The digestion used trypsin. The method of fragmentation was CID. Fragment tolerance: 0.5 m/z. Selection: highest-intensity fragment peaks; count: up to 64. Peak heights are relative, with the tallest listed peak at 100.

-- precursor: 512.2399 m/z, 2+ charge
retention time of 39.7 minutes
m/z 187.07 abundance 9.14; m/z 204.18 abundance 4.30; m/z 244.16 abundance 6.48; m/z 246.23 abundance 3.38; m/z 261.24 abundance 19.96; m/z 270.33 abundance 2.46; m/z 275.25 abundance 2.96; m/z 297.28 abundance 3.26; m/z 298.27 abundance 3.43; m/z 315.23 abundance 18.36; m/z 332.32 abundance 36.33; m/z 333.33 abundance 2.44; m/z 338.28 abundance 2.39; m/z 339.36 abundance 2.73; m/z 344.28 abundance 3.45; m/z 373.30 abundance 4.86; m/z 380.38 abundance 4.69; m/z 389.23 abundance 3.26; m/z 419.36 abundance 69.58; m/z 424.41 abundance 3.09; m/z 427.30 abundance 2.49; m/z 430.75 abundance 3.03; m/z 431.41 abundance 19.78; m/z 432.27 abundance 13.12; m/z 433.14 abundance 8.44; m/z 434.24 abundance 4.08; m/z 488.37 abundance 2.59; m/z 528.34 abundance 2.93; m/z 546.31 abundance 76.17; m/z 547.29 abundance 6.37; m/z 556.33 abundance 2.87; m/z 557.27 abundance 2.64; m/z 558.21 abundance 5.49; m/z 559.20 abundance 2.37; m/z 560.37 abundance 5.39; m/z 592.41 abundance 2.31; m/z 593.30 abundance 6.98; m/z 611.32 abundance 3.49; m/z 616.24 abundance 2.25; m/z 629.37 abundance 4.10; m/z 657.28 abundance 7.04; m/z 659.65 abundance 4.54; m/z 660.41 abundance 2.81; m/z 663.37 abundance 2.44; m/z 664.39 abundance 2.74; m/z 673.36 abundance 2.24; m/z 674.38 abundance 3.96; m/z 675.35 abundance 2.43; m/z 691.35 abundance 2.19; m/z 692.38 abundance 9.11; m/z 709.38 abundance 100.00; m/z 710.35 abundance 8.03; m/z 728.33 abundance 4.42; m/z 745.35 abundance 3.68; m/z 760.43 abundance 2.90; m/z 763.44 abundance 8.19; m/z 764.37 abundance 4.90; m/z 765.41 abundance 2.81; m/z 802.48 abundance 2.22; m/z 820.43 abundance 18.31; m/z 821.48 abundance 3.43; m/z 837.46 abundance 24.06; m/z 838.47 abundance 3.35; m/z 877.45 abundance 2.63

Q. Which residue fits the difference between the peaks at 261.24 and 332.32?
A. The separation is 71.08, consistent with alanine (A) at residue mass 71.04.

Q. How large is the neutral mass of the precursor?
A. 1022.465 Da, found by subtracting 1.00728 from the m/z and multiplying the difference by 2.

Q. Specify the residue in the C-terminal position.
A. It is lysine (K).

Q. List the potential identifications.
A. ADQYDVAGGK
Match confidence: 0.99
Next best: none

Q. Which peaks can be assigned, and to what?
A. {"187.07": "b2+", "204.18": "y2+", "244.16": "y3-NH3+", "261.24": "y3+", "297.28": "b3-H2O+", "298.27": "b3-NH3+", "315.23": "b3+", "332.32": "y4+", "419.36": "y8++", "431.41": "y5+", "528.34": "y6-H2O+", "546.31": "y6+", "547.29": "y6+ iso1", "593.30": "b5+", "664.39": "a6+", "674.38": "b6-H2O+", "692.38": "b6+", "709.38": "y7+", "710.35": "y7+ iso1", "745.35": "b7-H2O+", "763.44": "b7+", "764.37": "b7+ iso1", "802.48": "b8-H2O+", "820.43": "b8+", "821.48": "b8+ iso1", "837.46": "y8+", "838.47": "y8+ iso1", "877.45": "b9+"}

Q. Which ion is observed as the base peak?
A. Ion y7+ is the peak at m/z 709.38: the last 7 residues (YDVAGGK), charge 1+.

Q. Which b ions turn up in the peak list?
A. b2, b3, b5, b6, b7, b8 and b9.

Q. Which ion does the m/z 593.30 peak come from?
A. m/z 593.30 is assigned as b5+, that is, the first 5 residues (ADQYD), charge 1+.